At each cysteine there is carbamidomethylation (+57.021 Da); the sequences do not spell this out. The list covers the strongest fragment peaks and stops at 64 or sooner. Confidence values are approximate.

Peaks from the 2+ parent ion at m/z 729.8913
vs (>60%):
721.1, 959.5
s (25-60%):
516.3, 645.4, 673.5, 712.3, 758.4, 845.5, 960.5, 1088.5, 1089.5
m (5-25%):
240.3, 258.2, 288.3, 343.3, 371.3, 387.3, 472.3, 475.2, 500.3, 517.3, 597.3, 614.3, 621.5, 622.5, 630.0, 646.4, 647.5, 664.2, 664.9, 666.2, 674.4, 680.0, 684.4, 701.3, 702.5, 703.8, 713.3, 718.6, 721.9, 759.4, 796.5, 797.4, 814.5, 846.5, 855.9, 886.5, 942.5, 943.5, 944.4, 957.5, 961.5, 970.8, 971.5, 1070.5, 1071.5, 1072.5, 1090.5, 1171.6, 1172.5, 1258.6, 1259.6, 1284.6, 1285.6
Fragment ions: 288.3 [y2 +IR] | 387.3 [y3 +V] | 516.3 [y4 +E] | 645.4 [y5 +E] | 758.4 [y6 +L] | 845.5 [y7 +S] | 959.5 [y8 +N] | 1088.5 [y9 +E] | 1258.6 [y11 +GL] | 630.0 [y11++] | 673.5 [y12++ +S] | 258.2 [b3 +ISG] | 371.3 [b4 +L] | 500.3 [b5 +E] | 614.3 [b6 +N] | 701.3 [b7 +S] | 814.5 [b8 +L] | 943.5 [b9 +E] | 1072.5 [b10 +E] | 1171.6 [b11 +V] | 1284.6 [b12 +I] | 942.5 [y8-NH3] | 1070.5 [y9-H2O] | 1071.5 [y9-NH3] | 240.3 [b3-H2O] | 597.3 [b6-NH3] | 796.5 [b8-H2O] | 797.4 [b8-NH3] | 343.3 [a4] | 472.3 [a5] | 721.1 [p-H2O++] | 517.3 [y4 iso1] | 646.4 [y5 iso1] | 702.5 [b7 iso1] | 759.4 [y6 iso1] | 846.5 [y7 iso1] | 944.4 [b9 iso1] | 960.5 [y8 iso1] | 1089.5 [y9 iso1] | 1172.5 [b11 iso1] | 1259.6 [y11 iso1] | 1285.6 [b12 iso1]
Possible identities:
#1 ISGLENSLEEVIR - secure
PTMs: none | Formula: C62H107N17O23 | Calculated mass: 1457.7726 Da | Mass error: -3.1 ppm | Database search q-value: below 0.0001 | Species: Magallana gigas | Observed mass: 1457.768 Da

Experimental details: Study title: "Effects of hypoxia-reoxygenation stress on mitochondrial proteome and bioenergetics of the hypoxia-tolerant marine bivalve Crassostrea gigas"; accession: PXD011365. Organism: Magallana gigas. Experimental condition: material: gill mitochondria; extract: phosphoprotein-enriched mitochondrial proteins. For digestion, trypsin was used. Fragment m/z values are accurate only to about 0.5.